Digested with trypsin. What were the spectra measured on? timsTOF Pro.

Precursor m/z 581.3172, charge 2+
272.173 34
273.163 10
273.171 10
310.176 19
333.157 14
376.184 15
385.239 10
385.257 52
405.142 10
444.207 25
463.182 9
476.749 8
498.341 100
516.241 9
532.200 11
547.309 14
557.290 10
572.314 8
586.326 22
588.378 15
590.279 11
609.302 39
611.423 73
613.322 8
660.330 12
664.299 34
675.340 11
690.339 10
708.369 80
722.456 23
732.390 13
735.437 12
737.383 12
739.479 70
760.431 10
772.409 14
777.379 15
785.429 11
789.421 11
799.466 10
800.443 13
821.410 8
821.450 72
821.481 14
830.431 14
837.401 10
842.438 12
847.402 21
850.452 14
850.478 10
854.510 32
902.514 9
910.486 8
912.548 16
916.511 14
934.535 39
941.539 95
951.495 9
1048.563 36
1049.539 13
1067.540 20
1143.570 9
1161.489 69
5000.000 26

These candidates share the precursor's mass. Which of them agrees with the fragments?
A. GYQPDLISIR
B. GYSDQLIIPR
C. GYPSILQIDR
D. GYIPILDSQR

The answer is B.

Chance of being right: 99%
Assigned peaks: y2 at 272.17, y3 at 385.26, b4-H2O at 405.14, internal SDQL at 444.21, y4 at 498.34, p-H2O^2 at 572.31, y5 at 611.42, b6 at 664.30, y6-NH3 at 722.46, y6 at 739.48, b7 at 777.38, y7 at 854.51, y8 at 941.54